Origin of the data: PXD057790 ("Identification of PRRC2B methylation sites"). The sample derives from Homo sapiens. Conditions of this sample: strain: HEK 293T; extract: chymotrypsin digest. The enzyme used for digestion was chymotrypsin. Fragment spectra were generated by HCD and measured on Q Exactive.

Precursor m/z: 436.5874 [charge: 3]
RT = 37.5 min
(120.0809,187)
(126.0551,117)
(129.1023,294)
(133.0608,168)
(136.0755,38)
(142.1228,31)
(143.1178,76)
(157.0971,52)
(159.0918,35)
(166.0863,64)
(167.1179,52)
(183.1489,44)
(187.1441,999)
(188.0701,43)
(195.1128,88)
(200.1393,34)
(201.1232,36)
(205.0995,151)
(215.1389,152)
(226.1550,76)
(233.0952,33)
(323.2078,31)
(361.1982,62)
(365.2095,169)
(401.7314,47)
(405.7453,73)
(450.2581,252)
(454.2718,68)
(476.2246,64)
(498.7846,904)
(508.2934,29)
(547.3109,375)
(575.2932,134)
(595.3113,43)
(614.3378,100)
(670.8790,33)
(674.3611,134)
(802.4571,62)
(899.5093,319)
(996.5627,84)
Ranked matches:
- TLPPPKVVDRW [secure]
Modifications: none | Elemental formula: C62H98N16O15 | Calculated monoisotopic mass: 1306.7398 Da | Matched intensity: 73% | From protein: Large ribosomal subunit protein mL51 (MRPL51, Q4U2R6) | Location: 37-47 | Neutral mass: 1306.740 Da
Fragment assignments:
(120.0809,187) <?>
(126.0551,117) <?>
(129.1023,294) <?>
(133.0608,168) <?>
(136.0755,38) <?>
(142.1228,31) <?>
(143.1178,76) <?>
(157.0971,52) <?>
(159.0918,35) <W immonium>
(166.0863,64) <?>
(167.1179,52) <PP-CO internal>
(183.1489,44) <?>
(187.1441,999) <a2>
(188.0701,43) <?>
(195.1128,88) <PP internal>
(200.1393,34) <?>
(201.1232,36) <?>
(205.0995,151) <y1>
(215.1389,152) <b2>
(226.1550,76) <PK internal>
(233.0952,33) <?>
(323.2078,31) <PPK internal>
(361.1982,62) <y2>
(365.2095,169) <y9³⁺>
(401.7314,47) <y6²⁺>
(405.7453,73) <?>
(450.2581,252) <y7²⁺>
(454.2718,68) <?>
(476.2246,64) <y3>
(498.7846,904) <y8²⁺>
(508.2934,29) <?>
(547.3109,375) <y9²⁺>
(575.2932,134) <y4>
(595.3113,43) <?>
(614.3378,100) <?>
(670.8790,33) <?>
(674.3611,134) <y5>
(802.4571,62) <y6>
(899.5093,319) <y7>
(996.5627,84) <y8>